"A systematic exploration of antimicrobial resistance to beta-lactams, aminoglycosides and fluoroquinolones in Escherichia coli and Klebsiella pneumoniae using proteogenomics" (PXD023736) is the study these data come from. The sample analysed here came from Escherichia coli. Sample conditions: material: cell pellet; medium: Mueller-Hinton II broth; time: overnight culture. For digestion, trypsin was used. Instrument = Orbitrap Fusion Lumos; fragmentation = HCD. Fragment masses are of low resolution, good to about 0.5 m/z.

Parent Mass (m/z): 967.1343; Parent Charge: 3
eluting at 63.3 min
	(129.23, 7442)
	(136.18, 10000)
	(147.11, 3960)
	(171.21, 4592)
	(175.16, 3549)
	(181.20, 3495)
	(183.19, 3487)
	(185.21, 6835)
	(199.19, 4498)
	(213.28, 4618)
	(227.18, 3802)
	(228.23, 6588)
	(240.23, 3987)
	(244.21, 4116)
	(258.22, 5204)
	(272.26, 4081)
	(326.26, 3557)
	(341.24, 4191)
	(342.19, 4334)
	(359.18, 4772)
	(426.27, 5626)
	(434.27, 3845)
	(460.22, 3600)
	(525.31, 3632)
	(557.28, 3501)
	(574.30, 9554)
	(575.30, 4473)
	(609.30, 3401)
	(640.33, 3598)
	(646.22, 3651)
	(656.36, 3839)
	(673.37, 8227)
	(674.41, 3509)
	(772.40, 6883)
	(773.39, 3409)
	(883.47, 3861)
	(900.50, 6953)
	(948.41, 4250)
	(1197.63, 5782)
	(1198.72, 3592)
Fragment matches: Y immonium at 136.18, y(5) at 574.30, y(6) at 673.37, y(8) at 900.50, y(7) at 772.40, y(11) at 1197.63, y(5) iso1 at 575.30, b(8) at 948.41, y(1) at 147.11, y(4) at 460.22, y(11) iso1 at 1198.72, y(6) iso1 at 674.41, y(7) iso1 at 773.39
Leading candidate: SADNM[Oxidation]YSYLALVQDDPTVQVVNNAQK
Confidence in the match: probable
Alternatives: none found
Modified residues: oxidation on M5
Formula: C124H195N33O45S
Mass error: +3.6 ppm